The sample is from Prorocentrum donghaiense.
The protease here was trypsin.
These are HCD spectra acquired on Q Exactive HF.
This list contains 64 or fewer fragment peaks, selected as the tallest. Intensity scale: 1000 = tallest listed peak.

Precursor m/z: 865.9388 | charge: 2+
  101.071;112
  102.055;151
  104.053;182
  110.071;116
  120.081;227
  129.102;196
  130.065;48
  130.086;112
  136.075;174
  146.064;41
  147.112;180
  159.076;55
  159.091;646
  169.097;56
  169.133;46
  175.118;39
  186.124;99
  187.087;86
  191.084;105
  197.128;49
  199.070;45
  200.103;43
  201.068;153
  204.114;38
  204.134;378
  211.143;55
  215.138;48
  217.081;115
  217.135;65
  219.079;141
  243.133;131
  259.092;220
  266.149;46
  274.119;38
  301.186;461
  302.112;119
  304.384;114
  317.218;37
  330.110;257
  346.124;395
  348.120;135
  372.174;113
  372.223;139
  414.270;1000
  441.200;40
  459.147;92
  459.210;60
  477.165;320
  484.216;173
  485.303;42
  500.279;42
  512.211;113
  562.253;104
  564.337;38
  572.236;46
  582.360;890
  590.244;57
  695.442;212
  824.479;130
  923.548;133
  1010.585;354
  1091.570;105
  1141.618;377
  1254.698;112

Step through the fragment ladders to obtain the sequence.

The 2+ precursor at m/z 865.9388 corresponds to a neutral mass of 1729.863 Da.

y ladder as read from the C-terminus, with water plus a proton (19.018) as the base:
y1 147.112: +128.094 = K
y2 204.134: +57.022 = G
y3 317.218: +113.084 = L/I
y4 414.270: +97.052 = P
y5 485.303: +71.033 = A
y6 582.360: +97.057 = P
y7 695.442: +113.082 = L/I
y8 824.479: +129.037 = E
y9 923.548: +99.069 = V
y10 1010.585: +87.037 = S
y11 1141.618: +131.033 = M
y12 1254.698: +113.080 = L/I
Subtract the last y ion from the whole peptide (MH+): 476.17 = an unread stretch

In the b series, reading runs from the N-terminus and begins at a proton (1.007):
b2 219.079: +218.072 = a mass that would fit A + M(+15.99), or M + S
b3 348.120: +129.041 = E
b4 477.165: +129.045 = E
b5 590.244: +113.079 = L/I

What the steps support is <gap 218.072>EELMSVELPAPLGK; they leave the rest open. L stands for leucine or isoleucine, which have the same mass.

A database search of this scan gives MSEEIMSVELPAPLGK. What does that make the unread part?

The gap of 218.072 is MS, calculated 218.073.
Its calculated mass is 1729.863 Da, and the precursor gives 1729.863.

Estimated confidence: 0.99
Peaks accounted for:
  102.06 Imm-E
  104.05 Imm-M
  129.10 y1-H2O
  130.09 y1-NH3
  147.11 y1
  169.10 PA internal
  186.12 y2-H2O
  191.08 a2
  199.07 SE-H2O internal
  201.07 b2-H2O
  204.13 y2
  211.14 LP internal
  215.14 EI-CO internal
  217.08 SE internal
  219.08 b2
  243.13 EI internal
  259.09 EE internal
  266.15 PAP internal
  317.22 y3
  330.11 b3-H2O
  346.12 SEE internal
  348.12 b3
  372.17 EEI internal
  414.27 y4
  459.15 b4-H2O
  459.21 SEEI internal
  477.17 b4
  485.30 y5
  562.25 a5
  572.24 b5-H2O
  582.36 y6
  590.24 b5
  695.44 y7
  824.48 y8
  923.55 y9
  1010.59 y10
  1141.62 y11
  1254.70 y12